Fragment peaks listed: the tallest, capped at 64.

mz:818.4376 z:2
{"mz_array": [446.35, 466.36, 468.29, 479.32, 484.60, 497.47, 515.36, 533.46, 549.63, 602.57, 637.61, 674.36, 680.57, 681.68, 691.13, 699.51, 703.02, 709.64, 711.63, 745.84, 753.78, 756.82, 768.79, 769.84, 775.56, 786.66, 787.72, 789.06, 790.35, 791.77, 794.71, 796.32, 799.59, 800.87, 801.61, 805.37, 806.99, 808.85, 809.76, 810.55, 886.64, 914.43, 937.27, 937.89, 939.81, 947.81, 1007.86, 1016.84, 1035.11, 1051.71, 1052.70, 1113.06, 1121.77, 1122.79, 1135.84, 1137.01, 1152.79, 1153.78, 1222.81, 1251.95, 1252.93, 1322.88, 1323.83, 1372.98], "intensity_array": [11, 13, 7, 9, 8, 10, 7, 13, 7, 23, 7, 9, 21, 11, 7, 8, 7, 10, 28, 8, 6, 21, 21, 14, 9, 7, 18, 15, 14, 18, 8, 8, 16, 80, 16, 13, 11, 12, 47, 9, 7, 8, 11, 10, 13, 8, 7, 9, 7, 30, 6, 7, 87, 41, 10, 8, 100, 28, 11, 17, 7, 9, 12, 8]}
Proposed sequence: LTVAVTNQEFSSIAR
ID confidence: confident, 99%
Molecular formula: C71H118N20O24
Matched intensity: 34%
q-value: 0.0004
Measured neutral mass: 1634.861 Da
Fragment matches: 446.35: y4 | 533.46: y5 | 680.57: y6 | 1051.71: y9 | 1152.79: y10 | 1251.95: y11 | 1322.88: y12 | 711.63: y13(2+) | 484.60: b5 | 699.51: b7 | 1372.98: b13-H2O | 809.76: precursor-H2O(2+) | 681.68: y6 M+1 | 1052.70: y9 M+1 | 1153.78: y10 M+1 | 1252.93: y11 M+1

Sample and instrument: Sampled organism(s): Selaginella moellendorffii. Sample conditions: run type: fraction series; material: green tissue; extract: native protein extract, size exclusion chromatography; fraction: SEC fraction 33. Digestion of the proteins employed trypsin. The mass spectrometer was Orbitrap Fusion Lumos. Fragment m/z values are accurate only to about 0.5.